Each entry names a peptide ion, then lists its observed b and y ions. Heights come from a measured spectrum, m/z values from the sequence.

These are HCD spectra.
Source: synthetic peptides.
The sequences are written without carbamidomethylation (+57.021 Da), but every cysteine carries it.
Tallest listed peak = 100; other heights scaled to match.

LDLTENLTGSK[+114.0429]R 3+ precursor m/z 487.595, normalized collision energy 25
175.119 / 5% y1+
229.118 / 41% b2+
252.648 / 2% y3++
281.159 / 4% y4++
331.683 / 17% y5++
342.202 / 5% b3+
388.225 / 4% y6++
417.257 / 4% y2+
443.250 / 6% b4+
445.246 / 6% y7++
504.289 / 13% y3+
509.767 / 9% y8++
560.291 / 30% y9++
561.310 / 100% y4+
572.293 / 4% b5+
616.833 / 46% y10++
662.358 / 93% y5+
674.347 / 30% y11++
686.336 / 33% b6+
775.442 / 14% y6+
799.420 / 12% b7+
889.485 / 14% y7+
1018.528 / 6% y8+

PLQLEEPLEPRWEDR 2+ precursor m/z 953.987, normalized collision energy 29
175.119 / 100% y1+
211.144 / 5% b2+
290.146 / 48% y2+
339.203 / 37% b3+
452.287 / 8% b4+
581.329 / 21% b5+
599.304 / 19% y9++
605.268 / 6% y4+
663.826 / 37% y10++
710.372 / 37% b6+
848.918 / 11% y13++
858.422 / 84% y6+
1049.551 / 38% b9+
1197.601 / 29% y9+
1617.827 / 25% b13+
1732.854 / 29% b14+

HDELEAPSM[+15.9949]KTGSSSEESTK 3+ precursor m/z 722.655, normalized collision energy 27
253.093 / 83% b2+
335.193 / 17% y3+
382.136 / 17% b3+
495.220 / 17% b4+
570.773 / 17% y11++
624.262 / 67% b5+
628.285 / 33% b11++
695.299 / 100% b6+
736.333 / 67% y14++
771.851 / 67% y15++
836.373 / 17% y16++
854.374 / 17% y8+
892.915 / 33% y17++
911.395 / 67% y9+
957.436 / 50% y18++
1012.443 / 83% y10+
1014.949 / 67% y19++
1026.420 / 17% b9+

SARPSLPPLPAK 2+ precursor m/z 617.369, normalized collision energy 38
147.113 / 42% y1+
159.076 / 2% b2+
218.150 / 35% y2+
306.677 / 3% b6++
315.203 / 100% y3+
355.203 / 58% b7++
403.730 / 20% b8++
412.230 / 1% b4+
428.287 / 2% y4+
460.272 / 3% b9++
499.262 / 5% b5+
508.798 / 1% b10++
525.340 / 3% y5+
612.346 / 83% b6+
622.392 / 13% y6+
709.399 / 4% b7+
806.452 / 5% b8+
919.536 / 72% b9+
1087.626 / 4% b11+

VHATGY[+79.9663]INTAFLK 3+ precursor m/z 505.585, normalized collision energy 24
147.113 / 21% y1+
237.135 / 15% b2+
260.197 / 10% y2+
308.172 / 4% b3+
355.139 / 17% b6++
407.265 / 13% y3+
466.241 / 12% b5+
478.302 / 20% y4+
519.226 / 10% b9++
579.350 / 39% y5+
693.393 / 46% y6+
708.340 / 3% y12++
709.271 / 100% b6+
806.477 / 3% y7+
822.355 / 21% b7+
936.398 / 5% b8+

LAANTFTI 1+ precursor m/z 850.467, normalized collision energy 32
132.102 / 8% y1+
185.128 / 100% b2+
233.150 / 42% y2+
256.166 / 49% b3+
370.208 / 40% b4+
380.218 / 17% y3+
471.256 / 58% b5+
618.325 / 22% b6+
719.372 / 20% b7+

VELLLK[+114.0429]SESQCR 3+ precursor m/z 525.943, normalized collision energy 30
175.119 / 4% y1+
229.118 / 68% b2+
335.150 / 10% y2+
342.202 / 20% b3+
455.286 / 7% b4+
463.208 / 9% y3+
504.730 / 41% y7++
550.240 / 37% y4+
561.272 / 59% y8++
568.370 / 2% b5+
617.814 / 26% y9++
674.356 / 28% y10++
679.283 / 25% y5+
701.356 / 1% b11++
738.877 / 7% y11++
766.315 / 100% y6+
1008.453 / 31% y7+
1121.537 / 15% y8+
1234.621 / 2% y9+

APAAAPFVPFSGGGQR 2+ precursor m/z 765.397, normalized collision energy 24
169.097 / 10% b2+
240.134 / 24% b3+
311.171 / 54% b4+
382.208 / 100% b5+
474.242 / 2% y5+
479.261 / 3% b6+
561.274 / 1% y6+
574.796 / 20% y11++
610.315 / 8% y12++
626.330 / 4% b7+
725.398 / 21% b8+
729.878 / 8% y15++
805.395 / 53% y8+
904.464 / 5% y9+
1051.532 / 4% y10+
1148.585 / 99% y11+
1219.622 / 11% y12+
1290.659 / 4% y13+
1361.696 / 3% y14+

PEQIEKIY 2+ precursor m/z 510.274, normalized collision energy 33
182.081 / 100% y1+
227.103 / 68% b2+
295.165 / 29% y2+
355.161 / 62% b3+
419.737 / 15% b7++
423.260 / 23% y3+
468.245 / 23% b4+
552.303 / 16% y4+
597.288 / 41% b5+
665.387 / 10% y5+
725.383 / 23% b6+
793.445 / 16% y6+
838.467 / 14% b7+
922.488 / 26% y7+

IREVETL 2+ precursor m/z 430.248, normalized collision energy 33
132.102 / 71% y1+
233.150 / 23% y2+
270.192 / 9% b2+
399.235 / 18% b3+
498.303 / 35% b4+
627.346 / 100% b5+
728.394 / 40% b6+
746.404 / 7% y6+

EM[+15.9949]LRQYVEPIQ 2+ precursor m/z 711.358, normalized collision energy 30
147.076 / 100% y1+
260.160 / 22% y2+
357.213 / 36% y3+
419.200 / 4% b6++
468.734 / 3% b7++
486.256 / 7% y4+
533.255 / 7% b8++
546.270 / 4% b4+
581.782 / 7% b9++
638.324 / 7% b10++
837.392 / 4% b6+
936.461 / 14% b7+
1065.503 / 53% b8+
1275.640 / 23% b10+

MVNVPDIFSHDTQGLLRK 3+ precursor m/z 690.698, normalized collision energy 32
147.113 / 8% y1+
231.116 / 15% b2+
303.214 / 2% y2+
345.159 / 38% b3+
416.298 / 2% y3+
444.228 / 4% b4+
534.301 / 3% y9++
577.817 / 5% y10++
586.404 / 3% y5+
651.352 / 6% y11++
707.894 / 15% y12++
765.407 / 8% y13++
813.934 / 100% y14++
815.510 / 8% y7+
863.468 / 11% y15++
920.489 / 18% y16++
930.537 / 5% y8+
970.023 / 4% y17++
1067.596 / 8% y9+
1154.628 / 13% y10+
1301.696 / 6% y11+
1529.807 / 1% y13+
1626.860 / 4% y14+

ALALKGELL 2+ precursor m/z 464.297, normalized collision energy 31
132.102 / 43% y1+
185.128 / 76% b2+
245.186 / 10% y2+
256.166 / 28% b3+
369.250 / 6% b4+
497.345 / 1% b5+
554.366 / 4% b6+
559.345 / 47% y5+
672.429 / 32% y6+
683.409 / 31% b7+
743.466 / 100% y7+
796.493 / 14% b8+
856.550 / 3% y8+

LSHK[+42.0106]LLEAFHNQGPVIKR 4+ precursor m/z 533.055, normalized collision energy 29
175.119 / 25% y1+
201.123 / 15% b2+
208.653 / 4% y3++
303.214 / 20% y2+
306.713 / 23% y5++
311.190 / 7% b5++
335.224 / 11% y6++
338.182 / 4% b3+
350.205 / 26% y9+++
367.732 / 4% b6++
399.228 / 14% y10+++
416.298 / 52% y3+
422.907 / 26% y11+++
432.253 / 15% b7++
456.275 / 19% y8++
465.921 / 15% y12+++
487.593 / 5% b12+++
503.616 / 14% y13+++
506.600 / 6% b13+++
508.288 / 41% b4+
515.366 / 31% y4+
524.804 / 85% y9++
598.012 / 16% y15+++
598.338 / 60% y10++
609.835 / 5% b10++
612.419 / 26% y5+
621.372 / 63% b5+
633.857 / 64% y11++
643.699 / 36% y16+++
666.857 / 5% b11++
669.441 / 27% y6+
672.709 / 35% y17+++
698.378 / 100% y12++
730.886 / 10% b12++
734.456 / 19% b6+
754.920 / 48% y13++
759.397 / 48% b13++
797.499 / 13% y7+
811.462 / 13% y14++
857.457 / 5% b15++
863.499 / 10% b7+
896.515 / 4% y15++
911.542 / 20% y8+
934.536 / 14% b8+